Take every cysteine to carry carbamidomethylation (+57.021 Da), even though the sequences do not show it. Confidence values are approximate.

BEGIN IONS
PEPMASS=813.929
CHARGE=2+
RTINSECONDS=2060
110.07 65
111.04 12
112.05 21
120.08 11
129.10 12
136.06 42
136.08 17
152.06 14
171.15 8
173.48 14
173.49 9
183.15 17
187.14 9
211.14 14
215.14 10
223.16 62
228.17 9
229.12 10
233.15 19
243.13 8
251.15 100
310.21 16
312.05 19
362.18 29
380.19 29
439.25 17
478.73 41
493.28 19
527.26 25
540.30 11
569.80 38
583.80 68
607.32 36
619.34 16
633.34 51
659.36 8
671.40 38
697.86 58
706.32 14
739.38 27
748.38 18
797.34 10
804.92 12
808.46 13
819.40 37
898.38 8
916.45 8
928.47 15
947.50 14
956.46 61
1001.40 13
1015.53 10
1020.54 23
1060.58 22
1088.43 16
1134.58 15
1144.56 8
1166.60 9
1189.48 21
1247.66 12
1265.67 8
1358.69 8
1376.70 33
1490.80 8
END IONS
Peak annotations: Imm-H (110.07) | int. PI-CO (183.15) | int. PI (211.14) | y2-H2O (215.14) | a2 (223.16) | int. VE (229.12) | y2 (233.15) | int. LE (243.13) | b2 (251.15) | int. PIV (310.21) | b3-H2O (362.18) | b3 (380.19) | int. PIVE (439.25) | b8²⁺ (478.73) | b4 (493.28) | b9²⁺ (527.26) | int. PIVET (540.30) | b10²⁺ (583.80) | b5 (607.32) | b11²⁺ (633.34) | int. PDHPIV (659.36) | y6 (671.40) | b12²⁺ (697.86) | b13-H2O²⁺ (739.38) | b13²⁺ (748.38) | parent-H2O²⁺ (804.92) | y7 (808.46) | b7 (819.40) | a8 (928.47) | b8 (956.46) | y9 (1020.54) | y10 (1134.58) | b10 (1166.60) | y11 (1247.66) | b11 (1265.67) | y12-H2O (1358.69) | y12 (1376.70)
Top candidate: HLEINPDHPIVETL
Est. probability: 0.99
Modifications: none | Elemental formula: C73H115N19O23 | Organism: Homo sapiens | Order not shown by the fragments: H1-L2, P6-D7

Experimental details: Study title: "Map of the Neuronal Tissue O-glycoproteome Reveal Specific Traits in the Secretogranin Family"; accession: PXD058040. The sample was taken from Homo sapiens. The digestion used trypsin. MS instrument: Orbitrap Fusion | fragmentation: HCD.